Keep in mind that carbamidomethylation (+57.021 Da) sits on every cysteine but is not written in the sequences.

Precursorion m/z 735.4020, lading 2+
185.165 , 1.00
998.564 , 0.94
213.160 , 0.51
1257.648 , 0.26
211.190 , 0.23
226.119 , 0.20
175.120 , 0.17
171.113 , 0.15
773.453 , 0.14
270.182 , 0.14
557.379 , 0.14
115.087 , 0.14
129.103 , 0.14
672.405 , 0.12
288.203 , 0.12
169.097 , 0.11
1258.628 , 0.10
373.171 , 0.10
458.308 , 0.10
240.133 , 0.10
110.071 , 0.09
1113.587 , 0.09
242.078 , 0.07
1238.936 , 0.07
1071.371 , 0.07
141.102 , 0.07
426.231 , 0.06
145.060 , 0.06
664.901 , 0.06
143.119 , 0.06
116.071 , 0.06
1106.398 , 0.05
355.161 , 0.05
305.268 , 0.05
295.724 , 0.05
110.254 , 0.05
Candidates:
* VLGSDPQTDVAVIR (0.99)
Elemental formula: C63H108N18O22
Calculated monoisotopic mass: 1468.7886 Da
Error: +0.6 ppm
Bonds covered: 10 of 13
From protein: Probable periplasmic serine endoprotease DegP-like (H16_B0159, Q0K4W4)
Species: Cupriavidus necator
Labelled peaks: 143.119: int(LG-CO), 145.060: int(GS), 171.113: int(LG), 175.120: y_1, 185.165: a_2, 213.160: b_2, 226.119: int(PQ), 270.182: b_3, 288.203: y_2, 373.171: int(LGSD), 458.308: y_4, 557.379: y_5, 672.405: y_6, 773.453: y_7, 998.564: y_9, 1113.587: y_10, 1257.648: y_12

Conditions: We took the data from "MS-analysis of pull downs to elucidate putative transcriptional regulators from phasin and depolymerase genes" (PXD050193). The specimen is from Cupriavidus necator H16. The sample: strain: Re2058/pCB113 (derived from H16); material: promoter pull-down eluate from crude protein extract; medium: mineral salts medium with canola oil and urea; treatment: promoter DNA pull-down. Peptides were generated by digestion with trypsin. The peptides were measured on Q Exactive HF. The software merged each recognised isotope cluster into one peak at charge 1.